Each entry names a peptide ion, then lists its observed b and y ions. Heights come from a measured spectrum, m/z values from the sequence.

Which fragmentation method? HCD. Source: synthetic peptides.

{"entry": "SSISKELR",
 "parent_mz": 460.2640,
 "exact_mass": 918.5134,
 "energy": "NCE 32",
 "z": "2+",
 "ions": [[632.373, 100, "y5"], [745.457, 23, "y6"], [288.203, 21, "y2"], [417.246, 21, "y3"], [545.341, 20, "y4"], [373.232, 17, "y6++"], [416.748, 17, "y7++"], [175.071, 12, "b2"], [316.690, 12, "y5++"], [175.119, 9, "y1"], [273.174, 4, "y4++"], [288.155, 3, "b3"], [375.187, 2, "b4"], [832.489, 2, "y7"]]}

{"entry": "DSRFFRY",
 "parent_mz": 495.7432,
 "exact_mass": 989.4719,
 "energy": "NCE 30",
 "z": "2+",
 "ions": [[438.230, 100, "y6++"], [405.206, 7, "b6++"], [632.319, 6, "y4"], [485.251, 4, "y3"], [182.081, 3, "y1"], [653.304, 3, "b5"], [203.066, 2, "b2"], [338.182, 2, "y2"], [359.167, 2, "b3"], [394.714, 2, "y5++"], [506.236, 1, "b4"]]}

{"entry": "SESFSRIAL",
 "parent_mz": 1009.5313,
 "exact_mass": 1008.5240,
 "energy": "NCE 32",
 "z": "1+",
 "ions": [[793.457, 100, "y7"], [694.315, 73, "b6"], [878.437, 30, "b8"], [304.114, 19, "b3"], [217.082, 17, "b2"], [807.400, 16, "b7"], [559.356, 9, "y5"], [451.182, 8, "b4"], [538.214, 8, "b5"], [706.425, 8, "y6"], [472.324, 7, "y4"]]}

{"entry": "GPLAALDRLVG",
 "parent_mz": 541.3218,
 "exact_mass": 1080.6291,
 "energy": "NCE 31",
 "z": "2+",
 "ions": [[743.441, 100, "y7"], [814.478, 100, "y8"], [155.081, 66, "b2"], [672.404, 54, "y6"], [268.166, 44, "b3"], [927.562, 33, "y9"], [339.203, 25, "b4"], [559.320, 25, "y5"], [907.536, 19, "b9"], [397.730, 13, "b8++"], [410.240, 12, "b5"], [794.452, 11, "b8"], [444.293, 10, "y4"], [454.272, 9, "b9++"], [175.108, 8, "y2"], [512.811, 6, "y10++"], [523.324, 4, "b6"], [503.806, 3, "b10++"]]}

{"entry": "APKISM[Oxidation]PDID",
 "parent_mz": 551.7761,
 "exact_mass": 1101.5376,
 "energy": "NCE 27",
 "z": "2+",
 "ions": [[428.715, 100, "b8++"], [856.423, 52, "b8"], [644.344, 45, "b6"], [459.209, 27, "y4"], [485.257, 19, "b9++"], [247.129, 16, "y2"], [516.258, 10, "y9++"], [169.097, 7, "b2"], [410.276, 7, "b4"], [497.308, 7, "b5"], [934.455, 7, "y8"], [297.192, 5, "b3"], [134.045, 4, "y1"], [969.507, 4, "b9"], [322.675, 3, "b6++"], [606.244, 3, "y5"], [1031.508, 2, "y9"], [371.202, 1, "b7++"], [806.360, 1, "y7"]]}

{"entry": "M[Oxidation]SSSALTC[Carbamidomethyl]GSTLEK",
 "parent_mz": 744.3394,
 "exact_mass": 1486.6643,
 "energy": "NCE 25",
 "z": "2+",
 "ions": [[895.419, 100, "y8"], [1008.503, 68, "y9"], [235.075, 65, "b2"], [1166.572, 50, "y11"], [1253.604, 45, "y12"], [794.371, 44, "y7"], [1079.540, 37, "y10"], [634.341, 22, "y6"], [480.176, 15, "b5"], [322.107, 13, "b3"], [593.260, 13, "b6"], [1340.636, 12, "y13"], [276.155, 10, "y2"], [147.113, 9, "y1"], [490.287, 8, "y4"], [409.139, 6, "b4"], [694.308, 6, "b7"], [389.239, 5, "y3"], [577.319, 5, "y5"], [1341.566, 4, "b13"], [504.755, 3, "y9++"], [854.338, 3, "b8"], [998.392, 3, "b10"], [627.306, 1, "y12++"], [1099.439, 1, "b11"], [1212.524, 1, "b12"]]}

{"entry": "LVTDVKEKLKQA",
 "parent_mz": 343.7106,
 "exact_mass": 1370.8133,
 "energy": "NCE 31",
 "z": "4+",
 "ions": [[580.338, 100, "y10++"], [422.766, 83, "y7++"], [472.300, 82, "y8++"], [529.814, 53, "y9++"], [716.430, 43, "y6"], [218.114, 39, "y2"], [213.160, 38, "b2"], [346.208, 36, "y3"], [844.525, 27, "y7"], [587.388, 26, "y5"], [459.293, 23, "y4"], [314.207, 12, "b3"], [315.203, 11, "y8+++"], [358.719, 11, "y6++"]]}

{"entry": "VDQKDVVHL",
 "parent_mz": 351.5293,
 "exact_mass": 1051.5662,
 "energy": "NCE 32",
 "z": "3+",
 "ions": [[269.161, 100, "y2"], [582.325, 23, "y5"], [368.229, 19, "y3"], [710.420, 16, "y6"], [586.283, 15, "b5"], [215.103, 11, "b2"], [132.102, 10, "y1"], [685.352, 9, "b6"], [467.298, 7, "y4"], [355.713, 4, "y6++"], [471.256, 3, "b4"], [477.256, 2, "y8++"]]}

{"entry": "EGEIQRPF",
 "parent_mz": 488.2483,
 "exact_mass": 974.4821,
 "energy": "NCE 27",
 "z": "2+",
 "ions": [[547.299, 100, "y4"], [419.240, 52, "y3"], [166.086, 40, "y1"], [263.139, 36, "y2"], [660.383, 36, "y5"], [316.114, 16, "b3"], [187.071, 8, "b2"], [330.695, 8, "y5++"], [713.358, 8, "b6"], [789.425, 8, "y6"], [846.447, 8, "y7"]]}

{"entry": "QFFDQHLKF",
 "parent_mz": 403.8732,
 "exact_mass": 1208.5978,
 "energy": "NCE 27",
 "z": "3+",
 "ions": [[467.743, 100, "y7++"], [394.208, 70, "y6++"], [166.086, 66, "y1"], [294.181, 34, "y2"], [522.767, 34, "b8++"], [787.410, 33, "y6"], [544.324, 22, "y4"], [336.695, 18, "y5++"], [407.265, 18, "y3"], [272.666, 9, "y4++"], [541.277, 9, "y8++"], [672.383, 8, "y5"], [934.478, 6, "y7"]]}